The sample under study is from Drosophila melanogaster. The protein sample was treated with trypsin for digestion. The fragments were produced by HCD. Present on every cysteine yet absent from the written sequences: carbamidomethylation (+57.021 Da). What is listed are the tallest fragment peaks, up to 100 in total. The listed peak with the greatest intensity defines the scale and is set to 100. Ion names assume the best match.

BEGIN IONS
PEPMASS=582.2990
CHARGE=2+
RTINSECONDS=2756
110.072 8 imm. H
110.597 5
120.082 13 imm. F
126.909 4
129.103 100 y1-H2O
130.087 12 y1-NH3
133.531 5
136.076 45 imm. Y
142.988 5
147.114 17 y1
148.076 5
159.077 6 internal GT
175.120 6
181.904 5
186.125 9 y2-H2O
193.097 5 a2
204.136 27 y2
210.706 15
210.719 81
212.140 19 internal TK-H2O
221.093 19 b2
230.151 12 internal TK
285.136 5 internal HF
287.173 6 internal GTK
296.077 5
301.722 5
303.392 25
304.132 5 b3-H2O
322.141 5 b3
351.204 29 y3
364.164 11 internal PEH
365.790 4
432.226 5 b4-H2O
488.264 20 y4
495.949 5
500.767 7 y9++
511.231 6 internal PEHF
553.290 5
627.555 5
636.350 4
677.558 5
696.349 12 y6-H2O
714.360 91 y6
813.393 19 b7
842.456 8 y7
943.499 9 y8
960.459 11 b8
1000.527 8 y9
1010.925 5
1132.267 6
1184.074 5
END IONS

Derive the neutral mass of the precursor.
1162.583 Da, the result of (m/z minus 1.00728) times 2.

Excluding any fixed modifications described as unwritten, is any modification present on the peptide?
No, none to report.

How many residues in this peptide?
Residue count: 10.

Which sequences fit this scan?
* YGTKPEHFGK: almost certain

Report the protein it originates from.
Sterol carrier protein 2 (ScpX, Q9VJ43), residues 165 to 174 (other genes whose proteins hold it: 1).